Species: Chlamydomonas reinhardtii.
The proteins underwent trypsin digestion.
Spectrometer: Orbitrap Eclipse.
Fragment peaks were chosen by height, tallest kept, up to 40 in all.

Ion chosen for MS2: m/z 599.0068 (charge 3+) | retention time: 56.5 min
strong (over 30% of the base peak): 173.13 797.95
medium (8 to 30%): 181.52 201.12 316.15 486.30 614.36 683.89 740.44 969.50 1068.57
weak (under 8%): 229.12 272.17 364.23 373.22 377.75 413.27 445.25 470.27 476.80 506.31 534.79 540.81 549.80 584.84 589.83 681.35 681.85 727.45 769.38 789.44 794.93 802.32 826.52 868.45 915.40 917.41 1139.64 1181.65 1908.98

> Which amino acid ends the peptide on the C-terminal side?
Arginine (R).

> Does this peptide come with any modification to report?
None.

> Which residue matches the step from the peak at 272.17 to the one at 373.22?
The observed gap, 101.05, agrees with the residue mass of threonine (T), 101.05.

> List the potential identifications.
{"SIDIARPTDVLQLTPR": "99%"}

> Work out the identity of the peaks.
173.13 a2 | 201.12 b2 | 229.12 internal ID | 272.17 y2 | 316.15 b3 | 364.23 y6(2+) | 373.22 y3 | 486.30 y4 | 534.79 b10(2+) | 614.36 y5 | 683.89 y12(2+) | 727.45 y6 | 740.44 y13(2+) | 789.44 y14-NH3(2+) | 797.95 y14(2+) | 826.52 y7 | 969.50 b9 | 1068.57 b10 | 1139.64 y10 | 1181.65 b11